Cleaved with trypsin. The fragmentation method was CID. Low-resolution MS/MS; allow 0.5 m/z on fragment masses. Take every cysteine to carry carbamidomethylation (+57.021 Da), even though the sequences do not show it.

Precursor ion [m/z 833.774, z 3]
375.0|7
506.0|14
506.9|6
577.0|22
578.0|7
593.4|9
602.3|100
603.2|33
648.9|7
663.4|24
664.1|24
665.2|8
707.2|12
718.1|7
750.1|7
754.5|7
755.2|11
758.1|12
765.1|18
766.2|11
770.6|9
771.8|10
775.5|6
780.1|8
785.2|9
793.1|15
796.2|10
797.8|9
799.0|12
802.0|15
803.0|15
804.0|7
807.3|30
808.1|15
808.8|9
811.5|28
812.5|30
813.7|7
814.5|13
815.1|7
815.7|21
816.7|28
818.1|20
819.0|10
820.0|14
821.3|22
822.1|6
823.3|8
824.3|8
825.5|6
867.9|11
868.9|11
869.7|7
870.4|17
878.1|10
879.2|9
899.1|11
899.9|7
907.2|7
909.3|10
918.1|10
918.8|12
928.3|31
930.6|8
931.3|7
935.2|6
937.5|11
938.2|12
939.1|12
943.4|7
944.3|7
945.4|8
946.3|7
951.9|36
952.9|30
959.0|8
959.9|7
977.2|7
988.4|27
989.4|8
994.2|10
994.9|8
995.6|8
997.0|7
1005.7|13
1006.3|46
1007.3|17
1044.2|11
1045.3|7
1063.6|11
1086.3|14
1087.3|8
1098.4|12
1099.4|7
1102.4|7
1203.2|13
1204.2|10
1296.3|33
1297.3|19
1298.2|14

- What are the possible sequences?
  VISLGIGDTTEPIPEVITSAMAER - confident

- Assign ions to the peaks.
  375.0: y(3)
506.0: y(4)
506.9: y(4) 13C
577.0: y(5)
578.0: y(5) 13C
602.3: y(11)²⁺
648.9: b(13)²⁺
707.2: y(13)²⁺
755.2: b(8)
765.1: y(7)
766.2: y(7) 13C
771.8: y(14)²⁺
811.5: b(16)²⁺
867.9: b(17)²⁺
878.1: y(8)
930.6: y(17)²⁺
959.0: y(18)²⁺
977.2: y(9)
1006.3: y(19)-H2O²⁺
1044.2: y(20)²⁺
1086.3: b(11)
1087.3: b(11) 13C
1098.4: b(22)²⁺
1296.3: b(13)
1297.3: b(13) 13C